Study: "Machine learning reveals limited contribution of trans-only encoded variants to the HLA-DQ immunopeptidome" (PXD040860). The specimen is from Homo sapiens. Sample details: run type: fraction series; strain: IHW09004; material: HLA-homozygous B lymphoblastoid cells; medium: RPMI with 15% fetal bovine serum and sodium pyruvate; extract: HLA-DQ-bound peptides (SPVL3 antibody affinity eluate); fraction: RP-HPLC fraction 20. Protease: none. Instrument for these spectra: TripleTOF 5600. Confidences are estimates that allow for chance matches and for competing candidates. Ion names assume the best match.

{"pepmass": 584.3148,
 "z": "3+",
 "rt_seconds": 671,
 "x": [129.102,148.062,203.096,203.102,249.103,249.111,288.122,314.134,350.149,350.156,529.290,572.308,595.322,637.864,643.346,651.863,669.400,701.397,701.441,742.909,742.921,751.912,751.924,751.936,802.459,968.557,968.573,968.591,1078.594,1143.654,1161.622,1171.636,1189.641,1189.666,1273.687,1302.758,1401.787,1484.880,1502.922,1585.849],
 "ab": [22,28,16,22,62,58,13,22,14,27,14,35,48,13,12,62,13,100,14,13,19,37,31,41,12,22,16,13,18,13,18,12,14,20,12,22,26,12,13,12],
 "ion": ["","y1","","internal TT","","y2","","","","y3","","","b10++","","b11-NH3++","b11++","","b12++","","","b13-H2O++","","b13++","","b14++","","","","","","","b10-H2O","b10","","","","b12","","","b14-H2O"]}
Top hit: KTTIRLM[Oxidation]NSQLVTTE - 90%
Modifications: oxidation on M7
Molecular formula: C73H131N21O26S
Calculated mass: 1749.9295 Da
Error: -3.9 ppm
Bond coverage: 5 of 14
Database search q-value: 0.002
Protein: Beta-galactoside alpha-2,6-sialyltransferase 1 (ST6GAL1, P15907)
Location: 226-240
Taxon: Homo sapiens